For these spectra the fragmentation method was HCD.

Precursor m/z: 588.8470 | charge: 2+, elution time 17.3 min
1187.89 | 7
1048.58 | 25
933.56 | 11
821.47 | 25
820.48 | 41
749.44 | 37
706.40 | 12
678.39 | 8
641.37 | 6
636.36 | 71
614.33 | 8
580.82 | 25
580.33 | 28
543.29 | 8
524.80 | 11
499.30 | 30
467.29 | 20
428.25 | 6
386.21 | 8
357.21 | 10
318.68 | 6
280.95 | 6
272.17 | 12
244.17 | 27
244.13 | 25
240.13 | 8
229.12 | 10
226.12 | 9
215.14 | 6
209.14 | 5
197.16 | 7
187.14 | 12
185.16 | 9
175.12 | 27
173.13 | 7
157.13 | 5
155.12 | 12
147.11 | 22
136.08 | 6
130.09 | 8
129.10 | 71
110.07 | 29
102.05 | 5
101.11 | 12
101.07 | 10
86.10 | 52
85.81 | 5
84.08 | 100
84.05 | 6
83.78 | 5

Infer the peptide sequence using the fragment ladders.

Precursor: m/z 588.8470; charge: 2+; neutral mass: 1175.679 Da.

Beginning at water plus a proton (19.018), read the y ions from the C-terminus:
y1 175.12: +156.10 = R
y2 272.17: +97.05 = P
y3 386.21: +114.04 = N
y4 499.30: +113.09 = L/I
y5 636.36: +137.06 = H
y6 749.44: +113.08 = L/I
y7 820.48: +71.04 = A
y8 933.56: +113.08 = L/I
y9 1048.58: +115.02 = D
The whole peptide (MH+) lies 128.11 above the last y ion, matching K

Start at 1.007 (a proton) and follow the b series from the N-terminus:
b2 244.13: +243.12 = tentatively D + K, or R + S, order unknown
b3 357.21: +113.08 = L/I
b4 428.25: +71.04 = A
b6 678.39: +250.14 = tentatively H + L/I, order unknown

The matching peptide is KDIALHLNPR; 1175.677 Da is its calculated mass. Note that the steps do not separate L from I.

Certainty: very high, 99%
Ions assigned: y1 = 175.12, y2 = 272.17, y3 = 386.21, y4 = 499.30, y5 = 636.36, y5^2 = 318.68, y6 = 749.44, y7 = 820.48, y8 = 933.56, y8^2 = 467.29, y9 = 1048.58, y9^2 = 524.80, b2 = 244.13, b3 = 357.21, b4 = 428.25, b6 = 678.39, b2-H2O = 226.12, a1 = 101.11, p-NH3^2 = 580.33, internal-DI = 229.12, imm K-NH3 = 84.08, imm L/I = 86.10, imm H = 110.07